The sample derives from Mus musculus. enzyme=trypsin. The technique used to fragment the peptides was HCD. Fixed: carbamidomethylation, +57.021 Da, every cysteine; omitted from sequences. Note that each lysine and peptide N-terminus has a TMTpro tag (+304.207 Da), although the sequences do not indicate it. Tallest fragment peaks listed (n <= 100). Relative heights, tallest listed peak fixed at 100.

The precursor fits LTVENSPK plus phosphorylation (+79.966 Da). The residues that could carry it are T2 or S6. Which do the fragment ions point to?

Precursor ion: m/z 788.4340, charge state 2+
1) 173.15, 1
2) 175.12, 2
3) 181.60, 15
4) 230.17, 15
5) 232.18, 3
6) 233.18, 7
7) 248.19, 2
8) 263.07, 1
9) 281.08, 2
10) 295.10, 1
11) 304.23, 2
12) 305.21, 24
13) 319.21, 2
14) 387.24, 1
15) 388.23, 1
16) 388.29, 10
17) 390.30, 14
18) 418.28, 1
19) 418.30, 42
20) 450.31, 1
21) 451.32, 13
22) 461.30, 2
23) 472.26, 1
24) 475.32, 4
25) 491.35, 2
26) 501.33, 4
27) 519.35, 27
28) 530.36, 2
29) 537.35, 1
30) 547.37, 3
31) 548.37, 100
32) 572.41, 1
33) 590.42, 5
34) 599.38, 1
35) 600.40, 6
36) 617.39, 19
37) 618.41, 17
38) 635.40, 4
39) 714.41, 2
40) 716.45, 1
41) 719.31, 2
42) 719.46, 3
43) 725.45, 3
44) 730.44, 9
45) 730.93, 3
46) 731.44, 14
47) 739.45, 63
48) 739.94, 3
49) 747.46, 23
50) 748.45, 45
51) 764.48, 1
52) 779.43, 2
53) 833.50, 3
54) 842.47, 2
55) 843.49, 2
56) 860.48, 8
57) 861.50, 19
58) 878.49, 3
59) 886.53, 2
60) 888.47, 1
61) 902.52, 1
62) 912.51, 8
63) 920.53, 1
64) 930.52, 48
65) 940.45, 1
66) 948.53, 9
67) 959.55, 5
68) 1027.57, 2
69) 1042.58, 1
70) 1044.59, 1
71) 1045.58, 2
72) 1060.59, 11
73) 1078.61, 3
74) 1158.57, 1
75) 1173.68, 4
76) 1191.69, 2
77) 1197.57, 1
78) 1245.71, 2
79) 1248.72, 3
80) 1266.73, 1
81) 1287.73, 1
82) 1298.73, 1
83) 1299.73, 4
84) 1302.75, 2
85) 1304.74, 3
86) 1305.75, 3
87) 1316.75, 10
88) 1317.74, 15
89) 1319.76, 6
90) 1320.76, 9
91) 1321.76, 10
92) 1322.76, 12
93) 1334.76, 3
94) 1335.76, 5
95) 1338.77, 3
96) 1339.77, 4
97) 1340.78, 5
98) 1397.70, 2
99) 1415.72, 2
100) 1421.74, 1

The modified site is S6, giving LTVENS[+79.9663]PK. Placement on S6 fits b2 at 519.35, b4 at 747.46 and b5 at 861.50; placement on T2 does not.

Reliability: 99%
Fragment annotation: 548.37 y2; 739.45 parent-H3PO4^2; 930.52 b6-H3PO4; 418.30 b1; 519.35 b2; 305.21 whole tag; 747.46 b4; 861.50 b5; 617.39 y3-H3PO4; 618.41 b3; 731.44 y4-H3PO4; 390.30 a1; 451.32 y1; 1060.59 y7-H3PO4; 860.48 y5-H3PO4; 600.40 b3-H2O; 590.42 a3; 959.55 y6-H3PO4; 501.33 b2-H2O; 719.46 a4; 833.50 a5; 1027.57 b7-H3PO4; 779.43 parent-H2O^2; 843.49 b5-H2O; 530.36 y2-H2O; 491.35 a2; 1158.57 y7; 940.45 y5-H2O